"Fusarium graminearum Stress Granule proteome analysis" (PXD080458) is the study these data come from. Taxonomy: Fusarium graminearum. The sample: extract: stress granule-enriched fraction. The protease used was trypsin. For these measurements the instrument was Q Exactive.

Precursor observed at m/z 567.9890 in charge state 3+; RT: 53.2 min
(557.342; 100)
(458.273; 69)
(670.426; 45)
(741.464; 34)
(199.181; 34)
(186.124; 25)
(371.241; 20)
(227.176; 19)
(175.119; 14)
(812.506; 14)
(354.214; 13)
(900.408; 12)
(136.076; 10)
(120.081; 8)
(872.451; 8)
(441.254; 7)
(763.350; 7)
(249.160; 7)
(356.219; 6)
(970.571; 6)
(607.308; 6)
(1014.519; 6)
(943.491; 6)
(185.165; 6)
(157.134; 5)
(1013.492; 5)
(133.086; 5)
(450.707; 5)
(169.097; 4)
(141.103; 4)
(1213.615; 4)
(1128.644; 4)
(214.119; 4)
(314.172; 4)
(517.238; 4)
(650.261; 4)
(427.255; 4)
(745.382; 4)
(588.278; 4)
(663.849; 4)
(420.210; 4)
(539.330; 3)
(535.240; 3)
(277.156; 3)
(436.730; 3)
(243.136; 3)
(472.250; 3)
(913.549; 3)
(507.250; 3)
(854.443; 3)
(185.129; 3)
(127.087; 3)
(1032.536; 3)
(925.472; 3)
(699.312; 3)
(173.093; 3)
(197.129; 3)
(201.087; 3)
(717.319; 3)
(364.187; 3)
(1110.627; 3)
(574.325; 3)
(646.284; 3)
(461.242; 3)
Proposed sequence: LLEAFGTGTAAIVSPVR
Confidence: 0.99
Other candidates: none close
Modified residues: none; Calculated mass: 1700.9461 Da; Error: -0.6 ppm; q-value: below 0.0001; Protein match: Branched-chain-amino-acid aminotransferase (FUG_LOCUS187972, A0A2H3FCL3); Order not shown by the fragments: G6-T7, P15-V16
Fragment annotation: 120.08 is imm(F), 157.13 is int. AI-CO, 173.09 is int. TA, 175.12 is y1, 185.13 is int. AI, 186.12 is y3 2+, 197.13 is int. PV, 199.18 is a2, 201.09 is int. EA, 227.18 is b2, 243.14 is int. LE, 314.17 is int. LEA, 354.21 is y3-NH3, 356.22 is b3, 371.24 is y3, 427.26 is b4, 458.27 is y4, 461.24 is int. LEAF, 539.33 is y5-H2O, 557.34 is y5, 574.33 is b5, 670.43 is y6, 741.46 is y7, 812.51 is y8, 872.45 is b9-H2O, 913.55 is y9, 943.49 is b10-H2O, 970.57 is y10, 1014.52 is b11-H2O, 1032.54 is b11, 1110.63 is y12-H2O, 1128.64 is y12
Probably mixed in: NVYLSLLHLDDGSEK, 3+, precursor 568.29. Ions: 214.12 is b2, 420.21 is y4, 535.24 is y5, 650.26 is y6, 763.35 is y7, 900.41 is y8, 1013.49 is y9, 1213.62 is y11